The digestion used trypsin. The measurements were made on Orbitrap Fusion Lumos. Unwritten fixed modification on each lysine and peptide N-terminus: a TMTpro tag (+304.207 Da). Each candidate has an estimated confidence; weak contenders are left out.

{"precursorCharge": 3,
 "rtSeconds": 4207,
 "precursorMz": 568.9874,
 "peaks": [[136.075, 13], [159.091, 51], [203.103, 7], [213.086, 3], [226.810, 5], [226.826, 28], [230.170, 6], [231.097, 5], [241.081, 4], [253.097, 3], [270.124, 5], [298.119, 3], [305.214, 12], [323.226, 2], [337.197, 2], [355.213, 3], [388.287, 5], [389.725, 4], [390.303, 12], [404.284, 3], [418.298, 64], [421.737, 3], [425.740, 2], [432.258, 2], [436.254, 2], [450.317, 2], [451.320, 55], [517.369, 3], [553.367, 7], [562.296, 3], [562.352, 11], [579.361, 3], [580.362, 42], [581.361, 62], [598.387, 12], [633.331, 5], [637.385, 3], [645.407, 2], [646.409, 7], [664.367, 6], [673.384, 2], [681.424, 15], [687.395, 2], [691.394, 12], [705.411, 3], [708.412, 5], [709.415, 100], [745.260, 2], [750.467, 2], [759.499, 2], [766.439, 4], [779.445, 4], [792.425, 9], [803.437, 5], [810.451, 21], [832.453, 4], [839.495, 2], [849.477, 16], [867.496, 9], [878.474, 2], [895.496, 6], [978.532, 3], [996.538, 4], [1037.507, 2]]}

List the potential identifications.
LYQWTEEK (prob. 99%)

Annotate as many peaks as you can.
m/z 136.08: imm(Y)
m/z 159.09: imm(W)
m/z 203.10: internal TE-CO
m/z 213.09: internal TE-H2O
m/z 231.10: internal TE
m/z 305.21: cleaved tag
m/z 390.30: a1
m/z 418.30: b1
m/z 451.32: y1
m/z 553.37: a2
m/z 562.35: y2-H2O
m/z 580.36: y2
m/z 581.36: b2
m/z 681.42: a3
m/z 691.39: y3-H2O
m/z 709.42: b3
m/z 810.45: y4
m/z 878.47: b4-NH3
m/z 895.50: b4
m/z 978.53: b5-H2O
m/z 996.54: b5